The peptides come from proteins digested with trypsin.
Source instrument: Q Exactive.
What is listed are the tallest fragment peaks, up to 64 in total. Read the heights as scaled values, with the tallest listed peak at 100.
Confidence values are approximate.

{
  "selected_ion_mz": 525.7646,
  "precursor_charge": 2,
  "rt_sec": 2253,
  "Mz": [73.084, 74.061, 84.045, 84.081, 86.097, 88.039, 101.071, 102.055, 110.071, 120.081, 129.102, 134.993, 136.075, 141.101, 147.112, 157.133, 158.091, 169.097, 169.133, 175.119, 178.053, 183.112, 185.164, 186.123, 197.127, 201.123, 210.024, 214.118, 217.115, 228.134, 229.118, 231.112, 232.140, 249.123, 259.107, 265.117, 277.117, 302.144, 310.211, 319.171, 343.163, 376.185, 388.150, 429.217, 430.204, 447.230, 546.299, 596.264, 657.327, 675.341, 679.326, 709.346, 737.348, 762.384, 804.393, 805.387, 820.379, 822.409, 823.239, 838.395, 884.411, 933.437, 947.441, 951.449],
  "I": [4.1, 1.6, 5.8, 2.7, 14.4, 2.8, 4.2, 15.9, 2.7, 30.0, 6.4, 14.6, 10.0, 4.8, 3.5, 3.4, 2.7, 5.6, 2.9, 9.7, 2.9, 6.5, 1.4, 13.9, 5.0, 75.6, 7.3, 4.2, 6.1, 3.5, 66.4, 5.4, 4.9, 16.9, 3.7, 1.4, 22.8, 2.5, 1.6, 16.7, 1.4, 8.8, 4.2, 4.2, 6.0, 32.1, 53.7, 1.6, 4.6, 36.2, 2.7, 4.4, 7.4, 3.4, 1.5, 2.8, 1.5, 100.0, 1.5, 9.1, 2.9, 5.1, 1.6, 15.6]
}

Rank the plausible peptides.
#1 VEFEVQSGR, firm

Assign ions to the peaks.
y1 +R = 175.12; y2 +G = 232.14; y3 +S = 319.17; y4 +Q = 447.23; y5 +V = 546.30; y6 +E = 675.34; y7 +F = 822.41; y8 +E = 951.45; b2 +VE = 229.12; b3 +F = 376.19; y1-NH3 = 158.09; y3-NH3 = 302.14; y4-H2O = 429.22; y4-NH3 = 430.20; y6-H2O = 657.33; y7-H2O = 804.39; y7-NH3 = 805.39; y8-H2O = 933.44; a2 = 201.12; VQ internal = 228.13; EF-CO internal = 249.12; EF-H2O internal = 259.11; EF internal = 277.12; Imm-E-H2O = 84.05; Imm-Q = 101.07; Imm-E = 102.06; Imm-F = 120.08

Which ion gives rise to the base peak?
m/z 822.409 represents y7, namely the last 7 residues (FEVQSGR), charge 1+.

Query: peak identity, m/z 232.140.
m/z 232.140 corresponds to y2, i.e. the last 2 residues (GR), charge 1+.

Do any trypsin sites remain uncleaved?
No missed sites.